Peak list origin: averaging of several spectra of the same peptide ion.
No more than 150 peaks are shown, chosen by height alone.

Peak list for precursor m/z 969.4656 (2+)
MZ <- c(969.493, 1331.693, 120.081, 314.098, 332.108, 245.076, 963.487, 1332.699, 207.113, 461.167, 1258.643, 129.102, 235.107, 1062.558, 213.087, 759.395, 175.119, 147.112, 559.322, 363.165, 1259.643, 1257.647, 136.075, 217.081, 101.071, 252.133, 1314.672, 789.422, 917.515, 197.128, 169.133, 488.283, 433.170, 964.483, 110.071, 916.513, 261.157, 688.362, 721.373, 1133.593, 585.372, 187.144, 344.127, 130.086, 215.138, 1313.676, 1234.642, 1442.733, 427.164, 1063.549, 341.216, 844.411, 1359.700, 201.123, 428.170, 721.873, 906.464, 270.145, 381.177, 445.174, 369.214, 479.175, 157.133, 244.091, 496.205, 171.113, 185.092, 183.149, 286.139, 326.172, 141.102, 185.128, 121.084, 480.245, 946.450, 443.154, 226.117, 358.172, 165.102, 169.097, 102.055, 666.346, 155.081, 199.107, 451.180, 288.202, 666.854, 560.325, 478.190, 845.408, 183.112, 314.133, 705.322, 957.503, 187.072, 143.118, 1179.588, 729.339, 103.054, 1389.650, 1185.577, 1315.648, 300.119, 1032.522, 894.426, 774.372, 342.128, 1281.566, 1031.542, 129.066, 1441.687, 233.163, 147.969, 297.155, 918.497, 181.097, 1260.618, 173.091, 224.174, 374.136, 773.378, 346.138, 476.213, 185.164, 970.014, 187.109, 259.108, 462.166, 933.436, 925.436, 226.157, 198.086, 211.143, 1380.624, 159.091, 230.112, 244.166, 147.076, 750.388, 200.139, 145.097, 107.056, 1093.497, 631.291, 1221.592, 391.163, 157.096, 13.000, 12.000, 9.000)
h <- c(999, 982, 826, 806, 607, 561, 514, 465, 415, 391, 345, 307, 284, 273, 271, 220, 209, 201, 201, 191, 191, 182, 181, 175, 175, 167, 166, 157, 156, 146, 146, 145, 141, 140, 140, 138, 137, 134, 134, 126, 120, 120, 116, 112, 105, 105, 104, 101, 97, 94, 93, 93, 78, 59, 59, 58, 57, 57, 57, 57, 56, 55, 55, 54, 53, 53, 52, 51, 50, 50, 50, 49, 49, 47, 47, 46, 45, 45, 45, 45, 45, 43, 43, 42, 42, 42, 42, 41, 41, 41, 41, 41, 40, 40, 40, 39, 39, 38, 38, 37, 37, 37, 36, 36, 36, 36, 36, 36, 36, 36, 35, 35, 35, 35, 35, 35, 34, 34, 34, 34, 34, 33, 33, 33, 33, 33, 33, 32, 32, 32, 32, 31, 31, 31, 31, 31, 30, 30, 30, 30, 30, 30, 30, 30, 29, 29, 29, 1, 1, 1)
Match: DESFQPTAVGFAEALNNK (prob. 0.99)
PTMs: none
Molecular formula: C85H128N22O30
Explained intensity: 60%
From protein: Acid stress chaperone HdeA (hdeA, P0AES9)
Residues the ladder does not order: D1-E2, L15-N16
Interpreted peaks:
  1331.69 y13
  120.08 imm F
  314.10 b3-H2O
  332.11 b3
  245.08 b2
  963.49 y9
  1332.70 y13 iso1
  207.11 int. SF-CO
  461.17 b4-H2O
  129.10 y1-H2O
  235.11 int. SF
  1062.56 y10
  759.40 y7
  147.11 y1
  559.32 y5
  363.17 int. SFQ
  217.08 a2
  101.07 imm Q
  252.13 int. PTA-H2O
  1314.67 y13-NH3
  488.28 y4
  964.48 y9 iso1
  261.16 y2
  688.36 y6
  721.37 y14-H2O^2
  1133.59 y11
  130.09 y1-NH3
  1313.68 y13-H2O
  1234.64 y12
  1442.73 y14-NH3
  1063.55 y10 iso1
  721.87 y14-H2O^2 iso1
  906.46 y8
  270.15 int. PTA
  369.21 int. PTAV
  479.18 b4
  157.13 int. AL-CO
  171.11 int. AV
  185.13 int. AL
  121.08 imm F iso1
  226.12 int. QP
  358.17 y3-NH3
  102.06 imm E
  666.35 y13^2
  155.08 int. TA-H2O
  199.11 int. PT
  451.18 a4
  666.85 y13^2 iso1
  560.33 y5 iso1
  143.12 int. AV-CO
  181.10 int. PT-H2O
  173.09 int. TA
  462.17 b4-H2O iso1
  145.10 int. TA-CO
  157.10 int. VG

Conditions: Derived from Escherichia coli. The peptide ions were fragmented by HCD.